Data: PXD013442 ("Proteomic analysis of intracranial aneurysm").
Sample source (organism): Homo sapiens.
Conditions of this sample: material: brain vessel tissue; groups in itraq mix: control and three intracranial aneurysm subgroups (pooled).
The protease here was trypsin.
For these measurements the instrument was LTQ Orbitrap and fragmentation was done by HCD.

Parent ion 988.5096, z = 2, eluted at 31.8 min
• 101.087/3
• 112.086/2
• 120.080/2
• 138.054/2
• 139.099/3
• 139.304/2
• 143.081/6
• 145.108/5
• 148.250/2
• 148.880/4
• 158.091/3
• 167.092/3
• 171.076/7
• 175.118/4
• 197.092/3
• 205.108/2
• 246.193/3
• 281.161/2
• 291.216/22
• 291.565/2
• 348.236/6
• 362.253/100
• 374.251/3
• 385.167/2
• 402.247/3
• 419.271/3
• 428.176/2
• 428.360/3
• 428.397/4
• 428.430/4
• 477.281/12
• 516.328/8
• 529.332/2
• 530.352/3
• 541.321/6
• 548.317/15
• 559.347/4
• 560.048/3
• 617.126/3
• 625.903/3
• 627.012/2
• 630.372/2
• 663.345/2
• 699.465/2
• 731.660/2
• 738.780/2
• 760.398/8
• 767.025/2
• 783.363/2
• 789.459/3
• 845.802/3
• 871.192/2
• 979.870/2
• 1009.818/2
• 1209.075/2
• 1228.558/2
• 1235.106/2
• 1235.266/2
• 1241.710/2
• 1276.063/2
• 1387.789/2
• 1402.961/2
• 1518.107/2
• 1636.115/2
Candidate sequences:
1) (itraq4)-GTVRPANDFNPDADAK(itraq4) [probable, 90%]
Modifications: an iTRAQ 4-plex tag on the N-terminus and an iTRAQ 4-plex tag on K16 | Chemical formula: C79[13C]6H134N24[15N]2O28 | Calculated monoisotopic mass: 1975.0003 Da | Explained intensity: 54% | Bonds covered: 7 of 15 | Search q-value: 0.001 | From protein: Annexin A6 (ANXA6, P08133) | Location: 355-370 | Organism: Homo sapiens | Precursor neutral mass: 1975.005 Da | Residues whose order the peaks leave open: G1-V3, R4-N10
Ions assigned: immonium R-NH3 (112.09); immonium F (120.08); tag ion (145.11); y1 (291.22); y2 (362.25); a3 (374.25); b3 (402.25); y3 (477.28); b4-NH3 (541.32); y4 (548.32); y5 (663.35); y6 (760.40)